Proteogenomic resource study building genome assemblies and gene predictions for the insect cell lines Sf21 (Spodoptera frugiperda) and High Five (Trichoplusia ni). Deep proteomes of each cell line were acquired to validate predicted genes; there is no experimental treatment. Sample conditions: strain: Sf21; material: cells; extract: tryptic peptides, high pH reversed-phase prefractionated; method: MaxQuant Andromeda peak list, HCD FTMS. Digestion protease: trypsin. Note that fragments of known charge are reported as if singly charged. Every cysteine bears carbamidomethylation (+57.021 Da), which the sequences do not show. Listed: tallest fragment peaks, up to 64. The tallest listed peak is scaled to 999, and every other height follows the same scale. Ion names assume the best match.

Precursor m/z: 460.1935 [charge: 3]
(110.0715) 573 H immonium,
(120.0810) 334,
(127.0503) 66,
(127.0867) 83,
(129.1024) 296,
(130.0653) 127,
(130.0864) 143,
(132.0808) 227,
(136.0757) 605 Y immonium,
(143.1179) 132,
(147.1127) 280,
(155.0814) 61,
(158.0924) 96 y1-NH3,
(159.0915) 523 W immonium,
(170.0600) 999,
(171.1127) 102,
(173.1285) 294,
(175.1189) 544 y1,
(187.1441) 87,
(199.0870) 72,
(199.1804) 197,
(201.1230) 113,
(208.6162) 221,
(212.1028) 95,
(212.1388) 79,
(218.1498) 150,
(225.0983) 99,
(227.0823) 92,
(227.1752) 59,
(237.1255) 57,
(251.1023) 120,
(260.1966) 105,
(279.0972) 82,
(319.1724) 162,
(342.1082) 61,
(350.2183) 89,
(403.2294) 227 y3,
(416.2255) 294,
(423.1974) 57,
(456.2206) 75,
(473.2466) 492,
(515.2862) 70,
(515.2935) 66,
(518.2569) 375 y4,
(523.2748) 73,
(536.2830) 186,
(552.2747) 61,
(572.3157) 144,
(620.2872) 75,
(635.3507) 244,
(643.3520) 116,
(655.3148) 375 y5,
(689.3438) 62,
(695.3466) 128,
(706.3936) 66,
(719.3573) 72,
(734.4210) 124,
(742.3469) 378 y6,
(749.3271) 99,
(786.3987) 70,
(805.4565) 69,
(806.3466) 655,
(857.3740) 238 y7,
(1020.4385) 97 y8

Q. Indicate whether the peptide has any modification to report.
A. The answer is no.

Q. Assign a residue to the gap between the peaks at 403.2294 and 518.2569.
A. Subtraction gives 115.0275, which matches the residue mass of aspartate (D) (115.0269).

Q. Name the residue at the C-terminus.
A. R, that is, arginine.

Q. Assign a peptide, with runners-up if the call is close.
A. WGDYDSHDVER
Chance of being right: 99%

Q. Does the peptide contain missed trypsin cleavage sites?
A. Count: 0.